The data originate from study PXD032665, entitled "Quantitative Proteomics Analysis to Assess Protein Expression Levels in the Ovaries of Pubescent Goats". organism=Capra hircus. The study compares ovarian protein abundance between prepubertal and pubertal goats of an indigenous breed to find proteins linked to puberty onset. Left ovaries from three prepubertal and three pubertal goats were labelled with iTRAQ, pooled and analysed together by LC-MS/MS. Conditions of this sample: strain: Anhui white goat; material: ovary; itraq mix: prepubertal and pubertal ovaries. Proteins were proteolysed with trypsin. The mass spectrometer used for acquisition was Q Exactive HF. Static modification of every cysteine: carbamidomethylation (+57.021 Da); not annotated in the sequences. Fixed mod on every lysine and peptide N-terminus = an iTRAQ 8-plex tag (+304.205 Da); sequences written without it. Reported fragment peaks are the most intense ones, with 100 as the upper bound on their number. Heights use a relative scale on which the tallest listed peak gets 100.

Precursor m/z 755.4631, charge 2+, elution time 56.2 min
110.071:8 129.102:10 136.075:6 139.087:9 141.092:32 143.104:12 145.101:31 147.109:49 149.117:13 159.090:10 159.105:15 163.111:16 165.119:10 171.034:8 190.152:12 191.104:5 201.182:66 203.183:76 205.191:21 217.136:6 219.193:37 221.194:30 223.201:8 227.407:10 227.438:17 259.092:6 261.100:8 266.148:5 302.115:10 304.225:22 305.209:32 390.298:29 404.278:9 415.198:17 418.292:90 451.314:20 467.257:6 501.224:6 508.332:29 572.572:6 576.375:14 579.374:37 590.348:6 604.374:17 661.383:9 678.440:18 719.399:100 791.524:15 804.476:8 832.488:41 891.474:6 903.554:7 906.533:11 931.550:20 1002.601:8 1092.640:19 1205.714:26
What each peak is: y1 +K (451.314); y2 +G (508.332); y3 +A (579.374); y4 +V (678.440); y5 +L (791.524); y7 +WD (1092.640); b1 +L (418.292); b2 +W (604.374); b3 +D (719.399); b4 +L (832.488); b5 +V (931.550); b6 +A (1002.601); a1 (390.298); a2 (576.375); a5 (903.554); WDL internal (415.198); Imm-W (159.090); tag ion (305.209)
Candidates: {"LWDLVAGK": "very high, 99%"}
PTMs: only the fixed ones | Chemical formula: C57[13C]14H116N16[15N]2O17 | Error: -4.0 ppm | Intensity explained: 45% | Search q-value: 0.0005 | Residues whose order the peaks leave open: none